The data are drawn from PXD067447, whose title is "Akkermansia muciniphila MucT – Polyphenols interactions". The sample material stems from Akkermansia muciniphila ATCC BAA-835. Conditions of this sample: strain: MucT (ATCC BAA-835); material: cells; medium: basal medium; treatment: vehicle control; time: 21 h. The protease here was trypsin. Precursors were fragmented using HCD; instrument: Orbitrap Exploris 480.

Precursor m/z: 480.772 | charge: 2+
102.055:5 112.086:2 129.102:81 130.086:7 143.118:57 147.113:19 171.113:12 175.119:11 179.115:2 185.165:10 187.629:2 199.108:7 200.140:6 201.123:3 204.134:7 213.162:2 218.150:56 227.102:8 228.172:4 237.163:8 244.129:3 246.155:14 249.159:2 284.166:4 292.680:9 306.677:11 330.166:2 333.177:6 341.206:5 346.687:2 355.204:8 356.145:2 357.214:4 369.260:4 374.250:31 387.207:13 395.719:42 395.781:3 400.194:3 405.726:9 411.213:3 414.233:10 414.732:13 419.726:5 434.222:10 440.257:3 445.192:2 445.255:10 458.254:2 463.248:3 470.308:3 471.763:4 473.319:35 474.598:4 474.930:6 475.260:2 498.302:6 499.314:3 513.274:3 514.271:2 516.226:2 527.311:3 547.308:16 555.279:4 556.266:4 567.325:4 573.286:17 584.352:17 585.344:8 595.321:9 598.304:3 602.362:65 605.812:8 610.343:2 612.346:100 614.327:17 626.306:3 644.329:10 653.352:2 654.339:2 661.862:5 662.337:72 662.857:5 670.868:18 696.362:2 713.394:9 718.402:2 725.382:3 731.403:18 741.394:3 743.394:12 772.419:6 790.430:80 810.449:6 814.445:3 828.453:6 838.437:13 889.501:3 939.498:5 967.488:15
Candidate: AVKDLTDAK
Confidence: 0.99
Formula: C41H73N11O15 | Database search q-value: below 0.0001 | Protein match: Large ribosomal subunit protein uL4 (rplD, B2UMT9) | Protein's organism: Akkermansia muciniphila | Precursor neutral mass: 959.529 Da | Order not shown by the fragments: none
Peaks accounted for:
m/z 147.113: y1
m/z 218.150: y2
m/z 333.177: y3
m/z 434.222: y4
m/z 547.308: y5
m/z 662.337: y6
m/z 790.430: y7
m/z 395.719: y7^2
m/z 889.501: y8
m/z 445.255: y8^2
m/z 171.113: b2
m/z 414.233: b4
m/z 743.394: b7
m/z 129.102: y1-H2O
m/z 130.086: y1-NH3
m/z 200.140: y2-H2O
m/z 201.123: y2-NH3
m/z 644.329: y6-H2O
m/z 772.419: y7-H2O
m/z 387.207: y7-NH3^2
m/z 199.108: b4-NH3^2
m/z 725.382: b7-H2O
m/z 143.118: a2
m/z 471.763: p-H2O^2
m/z 330.166: int(DLT)
m/z 357.214: int(KDL)
m/z 445.192: int(DLTD)